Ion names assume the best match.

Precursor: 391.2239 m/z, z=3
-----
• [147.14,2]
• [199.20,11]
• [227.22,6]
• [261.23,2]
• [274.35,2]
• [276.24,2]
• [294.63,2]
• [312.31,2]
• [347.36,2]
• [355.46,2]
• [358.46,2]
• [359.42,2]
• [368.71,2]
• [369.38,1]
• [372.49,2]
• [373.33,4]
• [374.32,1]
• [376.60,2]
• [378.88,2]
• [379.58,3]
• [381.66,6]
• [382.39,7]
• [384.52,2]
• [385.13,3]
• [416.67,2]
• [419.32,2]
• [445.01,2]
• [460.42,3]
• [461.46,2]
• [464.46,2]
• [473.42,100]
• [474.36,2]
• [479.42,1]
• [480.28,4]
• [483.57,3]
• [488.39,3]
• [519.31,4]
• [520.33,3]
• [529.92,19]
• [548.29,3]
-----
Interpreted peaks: y3 +LLK at 373.33; y4 +D at 488.39; y8++ at 473.42; y9++ +L at 529.92; b2 +IL at 227.22; a2 at 199.20
Ranked matches:
1. ILLNDDDLLK - 0.99
Modified residues: none
Precursor mass error: +0.2 ppm
Matched intensity: 63%
Cleavages seen: 4 of 9
Neutral mass: 1170.650 Da
Stretches of unproven order: L3-D6, L8-K10

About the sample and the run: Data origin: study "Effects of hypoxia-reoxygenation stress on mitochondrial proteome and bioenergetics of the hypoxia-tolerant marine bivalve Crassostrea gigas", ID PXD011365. The sample material stems from Magallana gigas. The proteins had been digested by trypsin. Low-resolution MS/MS; allow 0.5 m/z on fragment masses.